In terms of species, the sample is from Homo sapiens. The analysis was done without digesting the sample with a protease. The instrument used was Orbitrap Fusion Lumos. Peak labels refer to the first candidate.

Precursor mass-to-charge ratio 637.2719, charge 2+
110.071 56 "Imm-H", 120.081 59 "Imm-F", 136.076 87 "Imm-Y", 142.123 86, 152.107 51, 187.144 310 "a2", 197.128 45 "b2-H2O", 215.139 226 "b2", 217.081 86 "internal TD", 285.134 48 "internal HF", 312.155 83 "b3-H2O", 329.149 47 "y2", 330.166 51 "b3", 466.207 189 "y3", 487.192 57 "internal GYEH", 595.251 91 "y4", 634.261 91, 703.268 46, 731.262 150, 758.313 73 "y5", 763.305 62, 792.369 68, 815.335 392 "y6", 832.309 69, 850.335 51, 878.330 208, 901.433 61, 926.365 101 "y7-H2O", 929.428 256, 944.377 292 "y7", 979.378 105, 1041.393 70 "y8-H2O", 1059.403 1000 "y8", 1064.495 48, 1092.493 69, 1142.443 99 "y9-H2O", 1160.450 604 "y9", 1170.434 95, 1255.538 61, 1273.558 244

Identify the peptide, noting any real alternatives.
LTDEGYEHFY
Confidence: firm, 99%

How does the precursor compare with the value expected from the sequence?
Theoretical m/z = 637.2722, thus error = -0.5 ppm.

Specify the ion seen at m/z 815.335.
m/z 815.335 is identified as y6, representing the last 6 residues (GYEHFY), charge 1+.